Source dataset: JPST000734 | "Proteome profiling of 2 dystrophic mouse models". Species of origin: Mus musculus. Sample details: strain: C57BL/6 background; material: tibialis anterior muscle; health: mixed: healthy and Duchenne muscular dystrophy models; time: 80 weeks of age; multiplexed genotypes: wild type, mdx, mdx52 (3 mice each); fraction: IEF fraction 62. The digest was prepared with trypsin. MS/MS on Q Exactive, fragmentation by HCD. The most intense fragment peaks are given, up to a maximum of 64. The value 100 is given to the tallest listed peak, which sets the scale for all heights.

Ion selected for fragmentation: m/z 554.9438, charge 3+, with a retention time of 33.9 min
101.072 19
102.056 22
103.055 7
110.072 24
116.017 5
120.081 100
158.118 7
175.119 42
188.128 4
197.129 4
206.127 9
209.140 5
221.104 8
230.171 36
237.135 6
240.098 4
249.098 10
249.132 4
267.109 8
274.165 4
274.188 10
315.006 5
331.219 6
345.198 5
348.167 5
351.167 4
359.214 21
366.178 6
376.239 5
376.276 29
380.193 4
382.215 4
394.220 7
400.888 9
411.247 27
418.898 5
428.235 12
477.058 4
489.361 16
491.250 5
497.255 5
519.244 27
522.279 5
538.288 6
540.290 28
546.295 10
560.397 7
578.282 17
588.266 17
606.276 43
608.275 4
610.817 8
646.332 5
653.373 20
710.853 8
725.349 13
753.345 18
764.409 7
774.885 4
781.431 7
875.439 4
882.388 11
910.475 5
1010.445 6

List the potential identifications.
1) [+229.1629]-EC[+57.0215]SFEQLEHVR | almost certain

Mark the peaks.
  175.119 y(1)+
  274.188 y(2)+
  411.247 y(3)+
  206.127 y(3)++
  540.290 y(4)+
  653.373 y(5)+
  781.431 y(6)+
  910.475 y(7)+
  359.214 b(1)+
  519.244 b(2)+
  606.276 b(3)+
  753.345 b(4)+
  882.388 b(5)+
  1010.445 b(6)+
  394.220 y(3)-NH3+
  522.279 y(4)-H2O+
  764.409 y(6)-NH3+
  382.215 y(6)-H2O++
  588.266 b(3)-H2O+
  331.219 a(1)+
  491.250 a(2)+
  578.282 a(3)+
  725.349 a(4)+
  209.140 int(HV-CO)
  237.135 int(HV)
  249.098 int(EH-H2O)
  267.109 int(EH)
  348.167 int(EHV-H2O)
  366.178 int(EHV)
  380.193 int(LEH)
  101.072 imm Q
  102.056 imm E
  110.072 imm H
  120.081 imm F
  230.171 cleaved tag